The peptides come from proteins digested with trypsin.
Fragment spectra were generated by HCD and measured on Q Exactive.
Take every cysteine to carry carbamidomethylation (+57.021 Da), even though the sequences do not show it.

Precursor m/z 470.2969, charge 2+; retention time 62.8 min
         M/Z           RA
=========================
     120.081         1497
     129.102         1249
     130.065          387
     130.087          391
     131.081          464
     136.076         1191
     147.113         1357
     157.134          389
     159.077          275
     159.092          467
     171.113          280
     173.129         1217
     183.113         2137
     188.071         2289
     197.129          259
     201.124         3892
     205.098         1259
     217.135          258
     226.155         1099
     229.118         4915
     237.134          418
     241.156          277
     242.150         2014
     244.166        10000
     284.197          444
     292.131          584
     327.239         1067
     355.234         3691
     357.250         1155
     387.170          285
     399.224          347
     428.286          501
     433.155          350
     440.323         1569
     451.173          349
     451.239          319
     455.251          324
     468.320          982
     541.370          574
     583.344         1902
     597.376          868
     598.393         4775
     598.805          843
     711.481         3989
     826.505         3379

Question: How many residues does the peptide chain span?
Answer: It contains 9 residues.

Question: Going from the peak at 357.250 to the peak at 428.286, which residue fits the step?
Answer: The gap comes to 71.036. The residue that fits is alanine (A), residue mass 71.037.

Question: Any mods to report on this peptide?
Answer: No, none.

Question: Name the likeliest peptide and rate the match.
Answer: LDLGLAIPK - 99%

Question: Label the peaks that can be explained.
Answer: y1-H2O 129.102 | y1-NH3 130.087 | y1 147.113 | internal LG 171.113 | a2 201.124 | y2-H2O 226.155 | b2 229.118 | internal GLA 242.150 | y2 244.166 | internal LGL 284.197 | internal LGLA 355.234 | y3 357.250 | b4 399.224 | y4 428.286 | y5 541.370 | b6 583.344 | y6 598.393 | y7 711.481 | y8 826.505

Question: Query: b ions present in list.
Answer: b2, b4 and b6.

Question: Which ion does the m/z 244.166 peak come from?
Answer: m/z 244.166 is y2: the last 2 residues (PK), charge 1+.

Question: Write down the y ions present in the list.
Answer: y1, y2, y3, y4, y5, y6, y7 and y8.

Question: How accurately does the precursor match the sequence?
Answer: Since the calculated m/z is 470.2973, the error works out to -0.9 ppm.